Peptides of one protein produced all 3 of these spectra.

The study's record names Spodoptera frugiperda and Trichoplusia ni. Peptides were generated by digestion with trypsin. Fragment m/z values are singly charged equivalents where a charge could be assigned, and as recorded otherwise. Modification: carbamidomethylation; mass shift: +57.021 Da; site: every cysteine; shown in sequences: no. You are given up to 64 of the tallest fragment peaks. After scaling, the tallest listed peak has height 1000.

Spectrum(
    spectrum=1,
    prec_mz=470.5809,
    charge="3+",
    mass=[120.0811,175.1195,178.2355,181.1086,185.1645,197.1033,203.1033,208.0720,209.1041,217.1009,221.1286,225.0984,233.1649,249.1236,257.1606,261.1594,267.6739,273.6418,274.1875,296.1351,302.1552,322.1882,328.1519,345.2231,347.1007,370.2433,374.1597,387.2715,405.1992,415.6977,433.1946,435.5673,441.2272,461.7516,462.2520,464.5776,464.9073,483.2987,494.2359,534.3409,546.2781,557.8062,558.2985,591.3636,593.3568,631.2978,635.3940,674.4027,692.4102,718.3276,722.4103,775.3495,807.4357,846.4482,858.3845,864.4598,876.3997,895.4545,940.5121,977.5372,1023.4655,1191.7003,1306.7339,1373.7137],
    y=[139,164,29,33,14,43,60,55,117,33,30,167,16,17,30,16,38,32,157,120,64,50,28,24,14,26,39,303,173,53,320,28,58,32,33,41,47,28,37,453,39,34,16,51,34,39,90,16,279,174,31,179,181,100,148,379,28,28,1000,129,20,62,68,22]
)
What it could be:
* SHAHLGDGTFLVR (prob. 99%)
Assigned peaks: 534.3409 y4+, 864.4598 y8+, 433.1946 b4+, 387.2715 y3+, 692.4102 y6+, 807.4357 y7+, 775.3495 b8+, 718.3276 b7+, 405.1992 a4+, 225.0984 b2+, 175.1195 y1+, 274.1875 y2+, 858.3845 b9-H2O+, 120.0811 imm(F), 977.5372 y9+, 296.1351 b3+, 209.1041 int(HA), 846.4482 y8-H2O+, 635.3940 y5+, 302.1552 b6++, 322.1882 int(AHL), 464.9073 precursor-NH3+++, 197.1033 a2+, 464.5776 precursor-H2O+++, 546.2781 b5+, 267.6739 y4++, 557.8062 y10++, 181.1086 int(HA-CO), 217.1009 b4++, 273.6418 b5++, 257.1606 y2-NH3+, 221.1286 int(TF-CO), 876.3997 b9+, 370.2433 y3-NH3+, 1023.4655 b10+, 249.1236 int(TF), 261.1594 int(FL), 233.1649 int(FL-CO), 674.4027 y6-H2O+

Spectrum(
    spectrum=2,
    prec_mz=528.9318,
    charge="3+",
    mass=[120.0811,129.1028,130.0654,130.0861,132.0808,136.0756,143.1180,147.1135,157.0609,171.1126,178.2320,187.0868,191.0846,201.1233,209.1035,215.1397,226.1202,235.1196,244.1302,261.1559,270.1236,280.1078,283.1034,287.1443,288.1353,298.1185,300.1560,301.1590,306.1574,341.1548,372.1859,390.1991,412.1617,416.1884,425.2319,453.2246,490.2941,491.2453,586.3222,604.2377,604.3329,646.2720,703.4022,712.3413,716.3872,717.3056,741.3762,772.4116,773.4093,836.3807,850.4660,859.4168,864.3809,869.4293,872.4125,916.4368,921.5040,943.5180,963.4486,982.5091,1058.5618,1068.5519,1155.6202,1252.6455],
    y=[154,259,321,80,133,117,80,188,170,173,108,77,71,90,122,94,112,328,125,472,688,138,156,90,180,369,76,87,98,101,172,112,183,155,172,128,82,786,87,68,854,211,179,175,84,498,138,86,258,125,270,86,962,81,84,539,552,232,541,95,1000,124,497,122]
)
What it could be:
* EWNPHAFVLTENK (prob. 99%)
Assigned peaks: 1058.5618 y9+, 864.3809 b7-H2O+, 604.3329 y5+, 491.2453 y4+, 921.5040 y8+, 963.4486 b8-H2O+, 717.3056 b6-H2O+, 1155.6202 y10+, 261.1559 y2+, 298.1185 b2-H2O+, 235.1196 int(PH), 850.4660 y7+, 129.1028 y1-H2O+, 646.2720 b5-H2O+, 147.1135 y1+, 412.1617 b3-H2O+, 288.1353 a2+, 703.4022 y6+, 372.1859 y3-H2O+, 120.0811 imm(F), 453.2246 int(PHAF), 244.1302 y2-NH3+, 209.1035 int(HA), 1252.6455 y11-NH3+, 390.1991 y3+, 306.1574 int(PHA), 215.1397 int(LT), 586.3222 y5-H2O+, 130.0861 y1-NH3+, 187.0868 y3-NH3++

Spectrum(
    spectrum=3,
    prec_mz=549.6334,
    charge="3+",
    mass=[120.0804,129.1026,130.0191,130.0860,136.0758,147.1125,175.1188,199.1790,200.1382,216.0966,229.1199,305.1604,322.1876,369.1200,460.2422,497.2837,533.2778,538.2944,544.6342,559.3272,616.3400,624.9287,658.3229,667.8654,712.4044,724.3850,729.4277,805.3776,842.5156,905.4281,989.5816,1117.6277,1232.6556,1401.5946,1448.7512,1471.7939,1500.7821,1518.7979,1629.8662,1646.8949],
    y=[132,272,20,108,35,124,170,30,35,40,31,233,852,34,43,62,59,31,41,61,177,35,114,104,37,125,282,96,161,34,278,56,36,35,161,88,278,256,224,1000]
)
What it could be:
* KANTDGAFLIRPSEK (prob. 99%)
Assigned peaks: 1646.8949 precursor+, 729.4277 y6+, 989.5816 y8+, 1500.7821 b14+, 129.1026 y1-H2O+, 1518.7979 y14+, 616.3400 y5+, 842.5156 y7+, 120.0804 imm(F), 724.3850 y13++, 147.1125 y1+, 658.3229 b7+, 130.0860 y1-NH3+, 805.3776 b8+, 559.3272 y10++, 1117.6277 y10+, 460.2422 y4+, 216.0966 int(NT), 712.4044 y6-NH3+, 1232.6556 y11+, 200.1382 b2+

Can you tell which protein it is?
1-phosphatidylinositol 4,5-bisphosphate phosphodiesterase gamma (LOC113505041, A0A7E5WSW5, Trichoplusia ni).

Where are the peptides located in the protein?
EWNPHAFVLTENK (495-507), SHAHLGDGTFLVR (564-576), KANTDGAFLIRPSEK (674-688).

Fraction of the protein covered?
41 of 1201 amino acid residues (3%).